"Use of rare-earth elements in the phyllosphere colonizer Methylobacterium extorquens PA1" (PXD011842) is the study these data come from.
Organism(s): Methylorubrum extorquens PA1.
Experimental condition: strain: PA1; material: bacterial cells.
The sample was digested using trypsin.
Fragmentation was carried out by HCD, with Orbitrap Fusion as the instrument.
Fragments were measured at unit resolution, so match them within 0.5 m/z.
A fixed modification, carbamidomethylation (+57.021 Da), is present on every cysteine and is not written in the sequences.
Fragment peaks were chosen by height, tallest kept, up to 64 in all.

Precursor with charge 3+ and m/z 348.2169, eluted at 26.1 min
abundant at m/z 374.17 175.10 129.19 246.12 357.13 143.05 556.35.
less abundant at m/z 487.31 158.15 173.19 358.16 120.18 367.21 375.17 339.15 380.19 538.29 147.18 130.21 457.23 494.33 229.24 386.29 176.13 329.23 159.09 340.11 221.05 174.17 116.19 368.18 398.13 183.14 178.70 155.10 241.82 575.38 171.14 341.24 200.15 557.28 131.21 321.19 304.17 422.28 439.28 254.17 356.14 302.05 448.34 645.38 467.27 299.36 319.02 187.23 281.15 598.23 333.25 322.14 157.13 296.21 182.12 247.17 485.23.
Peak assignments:
143.05: a2
157.13: y1-H2O
171.14: b2
175.10: y1
246.12: y2
281.15: b3-H2O
356.14: y3-H2O
357.13: y3-NH3
374.17: y3
375.17: y3 isotope
485.23: b5
487.31: y4
556.35: b6
557.28: b6 isotope
645.38: y6
Proposed peptides:
* GLKVSALQAR, probability 99%
Mods: none
Chemical formula: C45H83N15O13
Explained intensity: 41%
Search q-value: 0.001
Protein: Small ribosomal subunit protein uS5 (rpsE, A9W4S3)
Stretches of unproven order: G1-L2, K3-V4